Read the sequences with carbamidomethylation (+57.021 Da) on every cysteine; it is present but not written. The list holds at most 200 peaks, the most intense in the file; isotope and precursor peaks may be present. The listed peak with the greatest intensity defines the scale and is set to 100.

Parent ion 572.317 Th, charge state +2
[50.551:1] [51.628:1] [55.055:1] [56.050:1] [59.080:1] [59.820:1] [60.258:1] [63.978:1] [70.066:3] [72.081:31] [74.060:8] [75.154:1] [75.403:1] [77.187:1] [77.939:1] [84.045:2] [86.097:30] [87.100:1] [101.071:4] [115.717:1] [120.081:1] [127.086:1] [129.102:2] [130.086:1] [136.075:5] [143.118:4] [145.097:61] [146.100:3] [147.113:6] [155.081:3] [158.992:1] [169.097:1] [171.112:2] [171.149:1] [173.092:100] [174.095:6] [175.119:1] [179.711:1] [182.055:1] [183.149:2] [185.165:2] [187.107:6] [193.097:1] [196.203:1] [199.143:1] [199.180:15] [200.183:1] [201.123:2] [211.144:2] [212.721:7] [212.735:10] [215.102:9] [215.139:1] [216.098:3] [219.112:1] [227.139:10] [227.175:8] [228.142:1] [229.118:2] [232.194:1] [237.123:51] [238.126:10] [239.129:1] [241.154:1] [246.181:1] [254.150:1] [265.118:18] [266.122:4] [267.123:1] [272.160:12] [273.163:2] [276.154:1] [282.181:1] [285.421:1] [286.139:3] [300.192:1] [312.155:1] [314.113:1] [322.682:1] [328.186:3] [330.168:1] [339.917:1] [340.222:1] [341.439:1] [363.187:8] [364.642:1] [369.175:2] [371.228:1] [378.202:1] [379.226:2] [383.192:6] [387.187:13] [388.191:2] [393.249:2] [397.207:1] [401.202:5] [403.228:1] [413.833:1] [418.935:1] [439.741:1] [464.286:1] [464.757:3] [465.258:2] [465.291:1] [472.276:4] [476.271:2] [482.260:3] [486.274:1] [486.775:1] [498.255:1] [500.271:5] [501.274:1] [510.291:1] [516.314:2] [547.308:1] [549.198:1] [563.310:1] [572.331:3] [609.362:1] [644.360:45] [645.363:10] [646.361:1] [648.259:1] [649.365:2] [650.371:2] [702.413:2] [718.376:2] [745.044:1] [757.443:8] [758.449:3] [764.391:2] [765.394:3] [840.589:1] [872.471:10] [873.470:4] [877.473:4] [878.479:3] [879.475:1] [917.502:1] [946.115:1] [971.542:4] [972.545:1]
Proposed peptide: TAVDLPALSEK 99%
Modifications: none
Elemental formula: C50H86N12O18
Explained intensity: 66%
Source protein: Pyruvate kinase (CNAG_01820, J9VX99)
Location: 238-248
Species: Cryptococcus neoformans
Peaks accounted for:
70.07	Imm-P
72.08	Imm-V
74.06	a1
84.05	Imm-E-H2O
86.10	Imm-L/I
87.10	Imm-L/I M+1
129.10	y1-H2O
130.09	y1-NH3
143.12	internal AV-CO
145.10	a2
146.10	a2 M+1
147.11	y1
155.08	b2-H2O
169.10	internal PA
171.11	internal AV
173.09	b2
174.10	b2 M+1
183.15	internal LP-CO
187.11	internal VD-CO
201.12	internal LS
211.14	internal LP
215.10	internal VD
229.12	internal DL
254.15	b3-H2O
272.16	b3
273.16	b3 M+1
276.15	y2
282.18	internal LPA
286.14	internal AVD
312.16	internal LSE-H2O
322.68	y6++
328.19	internal VDL
330.17	internal LSE
363.19	y3
369.18	b4-H2O
379.23	y7++
387.19	b4
388.19	b4 M+1
397.21	internal DLPA
401.20	internal ALSE
472.28	a5
476.27	y4
482.26	b5-H2O
486.27	y9++
486.78	y9++ M+1
498.26	internal PALSE
500.27	b5
501.27	b5 M+1
547.31	y5
563.31	p-H2O++
644.36	y6
645.36	y6 M+1
646.36	y6 M+2
757.44	y7
758.45	y7 M+1
872.47	y8
873.47	y8 M+1
971.54	y9
972.55	y9 M+1
Likely co-fragmented peptide: LISQSVLIDR, 2+, precursor 572.34. Ions: y1 175.12, b2 227.18, y3 403.23, y4 516.31, y6 702.41, y8 917.50

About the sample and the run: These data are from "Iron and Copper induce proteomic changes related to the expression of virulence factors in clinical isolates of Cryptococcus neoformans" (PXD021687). Organism of origin: Cryptococcus neoformans VNI. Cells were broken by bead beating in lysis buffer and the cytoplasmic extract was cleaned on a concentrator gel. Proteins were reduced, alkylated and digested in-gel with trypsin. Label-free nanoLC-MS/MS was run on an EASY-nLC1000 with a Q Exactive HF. Sample details: strain: clinical isolate 2807 (VNI); material: cytoplasmic protein extract of yeast cells; medium: minimal medium. For digestion, trypsin was used. Instrument | Q Exactive HF.